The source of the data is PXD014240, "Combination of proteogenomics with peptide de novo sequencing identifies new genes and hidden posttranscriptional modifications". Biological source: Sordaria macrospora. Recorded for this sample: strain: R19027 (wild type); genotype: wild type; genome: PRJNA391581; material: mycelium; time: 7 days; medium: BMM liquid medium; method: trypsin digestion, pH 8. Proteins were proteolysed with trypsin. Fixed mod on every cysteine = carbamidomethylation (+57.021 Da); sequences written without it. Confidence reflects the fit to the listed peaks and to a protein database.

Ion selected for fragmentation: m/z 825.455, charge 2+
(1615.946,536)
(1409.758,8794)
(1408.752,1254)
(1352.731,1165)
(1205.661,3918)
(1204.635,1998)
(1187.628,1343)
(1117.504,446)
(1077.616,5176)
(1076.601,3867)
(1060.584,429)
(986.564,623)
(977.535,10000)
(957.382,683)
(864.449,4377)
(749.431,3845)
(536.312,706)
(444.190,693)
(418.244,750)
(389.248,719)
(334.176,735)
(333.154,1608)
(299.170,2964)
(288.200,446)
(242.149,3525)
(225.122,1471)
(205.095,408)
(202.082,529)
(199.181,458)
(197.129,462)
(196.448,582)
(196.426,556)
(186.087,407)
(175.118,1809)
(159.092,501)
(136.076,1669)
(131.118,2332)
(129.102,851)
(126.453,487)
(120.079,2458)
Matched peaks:
175.118  y_1 +R
288.200  y_2 +L
389.248  y_3 +T
536.312  y_4 +F
749.431  y_6 +NV
864.449  y_7 +D
977.535  y_8 +L
1076.601  y_9 +V
1408.752  y_12 +GFQ
242.149  b_2 +LQ
299.170  b_3 +G
1187.628  y_10-NH3
225.122  b_2-NH3
186.087  QG internal
205.095  GF internal
333.154  QGF internal
120.079  imm. F
Proposed peptide: LQGFQVLDNVFTLR 99%
Modifications: none
Formula: C76H120N20O21
Monoisotopic mass: 1648.8937 Da
Observed mass: 1648.895 Da
Residues whose order the peaks leave open: L1-Q2, F4-Q5, N9-V10